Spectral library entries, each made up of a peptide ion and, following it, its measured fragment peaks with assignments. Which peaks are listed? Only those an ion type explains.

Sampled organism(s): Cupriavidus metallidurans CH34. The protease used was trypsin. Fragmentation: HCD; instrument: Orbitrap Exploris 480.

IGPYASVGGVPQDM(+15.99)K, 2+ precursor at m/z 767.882
[268.164 4] [b3]
[294.149 20] [y2]
[332.161 17] [internal PYA]
[341.147 18] [internal PQD]
[389.180 21] [internal GPYA]
[409.176 11] [y3]
[419.192 6] [internal PYAS]
[474.270 8] [a5]
[488.181 5] [internal PQDM(+15.99)]
[502.267 4] [b5]
[570.289 59] [y5-CH4SO]
[616.276 6] [y5-H2O]
[634.286 100] [y5]
[783.397 20] [y8-CH4SO]
[847.396 28] [y8]
[882.468 7] [y9-CH4SO]
[946.461 9] [y9]
[969.501 13] [y10-CH4SO]
[1033.504 13] [y10]
[1104.542 12] [y11]
Est. probability: 99%

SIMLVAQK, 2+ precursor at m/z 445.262
[101.071 25] [Q immonium]
[104.053 27] [M immonium]
[129.102 28] [y1-H2O]
[130.086 7] [y1-NH3]
[147.113 17] [y1]
[173.128 100] [a2]
[201.123 21] [b2]
[257.161 7] [y2-H2O]
[258.143 9] [y2-NH3]
[275.173 8] [y2]
[299.172 5] [internal VAQ]
[344.199 7] [internal MLV]
[346.209 19] [y3]
[558.364 11] [y5]
[672.369 5] [y6-NH3]
[689.401 21] [y6]
Est. probability: 95%

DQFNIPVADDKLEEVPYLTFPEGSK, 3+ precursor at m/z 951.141
[197.128 12] [internal PV]
[200.140 6] [internal NI-CO]
[216.099 4] [a2]
[226.083 8] [b2-H2O]
[227.066 12] [b2-NH3]
[228.134 5] [internal NI]
[233.128 17] [internal PY-CO]
[244.093 100] [b2]
[261.123 16] [internal PY]
[262.119 25] [internal FN]
[268.167 9] [internal PVA]
[284.124 4] [internal PEG]
[291.167 18] [y3]
[371.157 5] [internal PEGS]
[373.152 6] [b3-H2O]
[374.208 6] [internal PYL]
[375.204 7] [internal FNI]
[383.192 14] [y7++]
[391.160 23] [b3]
[477.210 6] [a4]
[488.174 13] [b4-NH3]
[498.218 14] [internal PVADD]
[499.251 11] [y5-H2O]
[505.204 33] [b4]
[517.262 97] [y5]
[569.794 8] [y10++]
[590.292 7] [a5]
[601.263 9] [b5-NH3]
[618.288 26] [b5]
[626.316 22] [internal PVADDK]
[664.330 29] [y6]
[765.378 25] [y7]
[878.456 23] [y8]
[1041.519 12] [y9]
[1109.052 5] [y20-NH3++]
[1117.573 21] [y20++]
[1120.571 4] [y10-H2O]
[1138.576 89] [y10]
[1237.644 11] [y11]
[1495.744 11] [y13]
[1608.810 11] [y14]
Est. probability: 99%